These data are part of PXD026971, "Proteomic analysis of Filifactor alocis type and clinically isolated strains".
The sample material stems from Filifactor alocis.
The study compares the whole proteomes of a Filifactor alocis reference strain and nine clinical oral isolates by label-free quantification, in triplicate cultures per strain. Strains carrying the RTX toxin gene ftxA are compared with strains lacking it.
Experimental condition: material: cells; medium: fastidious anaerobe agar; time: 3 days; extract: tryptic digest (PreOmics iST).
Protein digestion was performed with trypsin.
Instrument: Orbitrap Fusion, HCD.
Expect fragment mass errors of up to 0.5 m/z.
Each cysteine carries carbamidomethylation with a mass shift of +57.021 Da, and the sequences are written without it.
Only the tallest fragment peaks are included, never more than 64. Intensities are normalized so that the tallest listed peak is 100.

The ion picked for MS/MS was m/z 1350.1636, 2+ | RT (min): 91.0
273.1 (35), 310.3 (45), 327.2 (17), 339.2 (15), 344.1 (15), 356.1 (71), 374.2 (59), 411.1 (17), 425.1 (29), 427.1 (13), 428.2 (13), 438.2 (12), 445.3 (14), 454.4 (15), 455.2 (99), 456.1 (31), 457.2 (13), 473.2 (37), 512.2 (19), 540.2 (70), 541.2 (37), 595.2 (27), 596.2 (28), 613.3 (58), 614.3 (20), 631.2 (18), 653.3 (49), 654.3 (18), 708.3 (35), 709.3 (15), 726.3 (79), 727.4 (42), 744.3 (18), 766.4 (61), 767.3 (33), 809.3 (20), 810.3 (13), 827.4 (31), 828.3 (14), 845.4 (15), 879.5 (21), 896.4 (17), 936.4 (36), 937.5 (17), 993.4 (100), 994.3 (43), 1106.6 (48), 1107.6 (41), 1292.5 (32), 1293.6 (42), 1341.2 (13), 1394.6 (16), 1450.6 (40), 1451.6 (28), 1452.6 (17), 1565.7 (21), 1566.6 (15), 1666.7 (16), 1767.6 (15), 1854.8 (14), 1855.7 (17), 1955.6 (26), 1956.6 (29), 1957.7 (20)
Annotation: 310.3 is y2, 425.1 is y3, 540.2 is y4, 653.3 is y5, 766.4 is y6, 879.5 is y7, 936.4 is y8, 993.4 is y9, 1106.6 is y10, 1292.5 is y12, 1450.6 is y14, 1565.7 is y15, 1666.7 is y16, 1854.8 is y18, 273.1 is b3, 374.2 is b4, 473.2 is b5, 631.2 is b7, 744.3 is b8, 845.4 is b9, 356.1 is b4-18, 455.2 is b5-18, 512.2 is b6-18, 613.3 is b7-18, 827.4 is b9-18, 445.3 is a5, 726.3 is b8-18 or y14^2+, 1341.2 is precursor-18^2+, 456.1 is b5-18 isotope, 654.3 is y5 isotope, 767.3 is y6 isotope, 937.5 is y8 isotope, 994.3 is y9 isotope, 1107.6 is y10 isotope, 1451.6 is y14 isotope, 1566.6 is y15 isotope, 1855.7 is y18 isotope
Possible identities: {"SGQTVGTITSTTDGTGELGGLLLDDYK": "99%"}
Molecular formula: C114H187N29O46; Monoisotopic mass: 2698.3185 Da; Precursor error: -2.2 ppm; Matched intensity: 71%; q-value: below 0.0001; Protein: LPXTG-motif cell wall anchor domain protein (HMPREF0389_01750, E8RK80); Protein's organism: Filifactor alocis